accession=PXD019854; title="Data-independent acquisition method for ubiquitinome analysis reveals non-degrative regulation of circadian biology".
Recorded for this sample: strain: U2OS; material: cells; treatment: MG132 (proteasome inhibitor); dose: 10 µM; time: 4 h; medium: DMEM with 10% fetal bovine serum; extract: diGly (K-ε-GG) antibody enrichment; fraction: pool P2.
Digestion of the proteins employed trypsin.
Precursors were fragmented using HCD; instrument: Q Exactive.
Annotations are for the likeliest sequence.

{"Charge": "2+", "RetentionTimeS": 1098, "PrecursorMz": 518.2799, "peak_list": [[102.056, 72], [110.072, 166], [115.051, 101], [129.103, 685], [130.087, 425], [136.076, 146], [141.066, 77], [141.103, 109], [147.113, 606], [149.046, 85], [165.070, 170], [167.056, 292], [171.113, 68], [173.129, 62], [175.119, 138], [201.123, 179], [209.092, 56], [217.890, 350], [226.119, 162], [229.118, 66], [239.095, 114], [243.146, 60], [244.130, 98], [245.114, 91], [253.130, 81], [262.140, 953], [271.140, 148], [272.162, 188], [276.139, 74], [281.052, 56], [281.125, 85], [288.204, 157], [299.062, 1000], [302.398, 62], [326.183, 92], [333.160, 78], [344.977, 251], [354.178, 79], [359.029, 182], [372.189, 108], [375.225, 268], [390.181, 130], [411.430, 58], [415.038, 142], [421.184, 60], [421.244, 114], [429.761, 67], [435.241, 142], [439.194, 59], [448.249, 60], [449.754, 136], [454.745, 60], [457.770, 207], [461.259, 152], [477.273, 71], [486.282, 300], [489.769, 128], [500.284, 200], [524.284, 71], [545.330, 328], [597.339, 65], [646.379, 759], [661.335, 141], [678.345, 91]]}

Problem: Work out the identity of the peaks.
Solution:
147.113 → y1
262.140 → y2
375.225 → y3
545.330 → y5
646.379 → y6
390.181 → b2
661.335 → b5
129.103 → y1-H2O
130.087 → y1-NH3
244.130 → y2-H2O
245.114 → y2-NH3
326.183 → b2-CH4SO
597.339 → b5-CH4SO
486.282 → prec-CH4SO 2+
272.162 → internal-TGL

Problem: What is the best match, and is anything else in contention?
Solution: M(ox)K(gg)TGLIDK [high, 99%]

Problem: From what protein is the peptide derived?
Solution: mRNA-capping enzyme (RNGTT, O60942), residues 396 to 403.